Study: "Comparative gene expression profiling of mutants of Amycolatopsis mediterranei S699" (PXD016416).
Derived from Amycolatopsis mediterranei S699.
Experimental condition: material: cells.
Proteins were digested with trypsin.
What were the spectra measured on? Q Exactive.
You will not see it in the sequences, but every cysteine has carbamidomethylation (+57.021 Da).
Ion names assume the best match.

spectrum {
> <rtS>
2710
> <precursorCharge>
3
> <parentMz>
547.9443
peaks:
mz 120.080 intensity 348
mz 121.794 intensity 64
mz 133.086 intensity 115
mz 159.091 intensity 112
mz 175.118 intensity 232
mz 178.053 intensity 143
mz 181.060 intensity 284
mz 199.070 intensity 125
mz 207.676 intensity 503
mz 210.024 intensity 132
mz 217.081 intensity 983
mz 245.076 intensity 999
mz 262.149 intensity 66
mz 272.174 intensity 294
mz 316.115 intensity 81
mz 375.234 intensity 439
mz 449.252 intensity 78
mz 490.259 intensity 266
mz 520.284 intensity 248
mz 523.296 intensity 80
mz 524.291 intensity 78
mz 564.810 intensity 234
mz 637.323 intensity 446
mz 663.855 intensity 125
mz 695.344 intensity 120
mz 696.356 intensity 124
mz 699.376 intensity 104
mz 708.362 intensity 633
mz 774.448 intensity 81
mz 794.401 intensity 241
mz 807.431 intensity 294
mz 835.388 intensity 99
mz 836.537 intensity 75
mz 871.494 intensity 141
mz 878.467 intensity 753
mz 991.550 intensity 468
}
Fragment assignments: 175.118 y(1); 262.149 y(2); 375.234 y(3); 490.259 y(4); 637.323 y(5); 708.362 y(6); 807.431 y(7); 878.467 y(8); 991.550 y(9); 564.810 y(10)^2+; 663.855 y(12)^2+; 699.376 y(13)^2+; 245.076 b(2); 316.115 b(3); 835.388 b(8); 217.081 a(2); 520.284 int(PTHLA); 120.080 imm(F)
Best hit: DEAPTHLAVAFDLSR, probability 0.99
Molecular formula: C72H112N20O24; Calculated mass: 1640.8158 Da; Precursor error: -2.9 ppm; Source protein: DNA polymerase I (polA, A0A9R0P256); Residues whose order the peaks leave open: D1-E2, P4-T5